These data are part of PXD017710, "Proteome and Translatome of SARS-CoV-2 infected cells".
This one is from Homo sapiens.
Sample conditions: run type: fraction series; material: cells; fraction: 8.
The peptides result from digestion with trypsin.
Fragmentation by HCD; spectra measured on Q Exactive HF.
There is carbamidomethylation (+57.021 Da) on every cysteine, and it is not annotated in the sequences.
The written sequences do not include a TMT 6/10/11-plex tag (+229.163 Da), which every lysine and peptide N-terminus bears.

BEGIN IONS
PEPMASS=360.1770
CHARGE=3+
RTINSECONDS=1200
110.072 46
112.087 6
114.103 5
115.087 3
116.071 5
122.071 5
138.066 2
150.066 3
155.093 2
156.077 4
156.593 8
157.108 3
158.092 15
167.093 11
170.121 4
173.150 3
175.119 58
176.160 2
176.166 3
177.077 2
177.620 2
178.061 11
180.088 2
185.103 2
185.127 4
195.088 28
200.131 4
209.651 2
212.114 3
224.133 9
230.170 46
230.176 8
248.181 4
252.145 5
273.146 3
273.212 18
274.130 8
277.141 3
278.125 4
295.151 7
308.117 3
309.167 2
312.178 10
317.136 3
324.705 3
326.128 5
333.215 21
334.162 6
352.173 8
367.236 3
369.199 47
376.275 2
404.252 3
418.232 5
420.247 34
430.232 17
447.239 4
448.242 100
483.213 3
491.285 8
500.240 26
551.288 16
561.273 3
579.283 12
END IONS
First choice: MSMMGHR
ID confidence: confident, 98%
Competing matches: nothing close
Formula: C40[13C]4H76N13[15N]O11S3
Mass error: +0.7 ppm
Intensity explained: 75%
Bond coverage: 5 of 6
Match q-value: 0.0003
Protein match: DNA-directed RNA polymerase II subunit RPB1 (POLR2A, P24928)
Position in protein: 467-473
Species: Homo sapiens
Neutral mass: 1077.509 Da
Order taken from the database: M1-S2
Labelled peaks:
448.242	b2
175.119	y1
369.199	y3
230.170	cleaved tag
110.072	H immonium
420.247	a2
195.088	internal GH
500.240	y4
333.215	a1
430.232	b2-18
551.288	a3
158.092	y1-17
579.283	b3
167.093	internal GH-28
312.178	y2
352.173	y3-17
156.593	y2^2
295.151	y2-17
112.087	R-17 immonium
326.128	internal MGH
483.213	y4-17
561.273	b3-18
157.108	y1-18
185.103	y3^2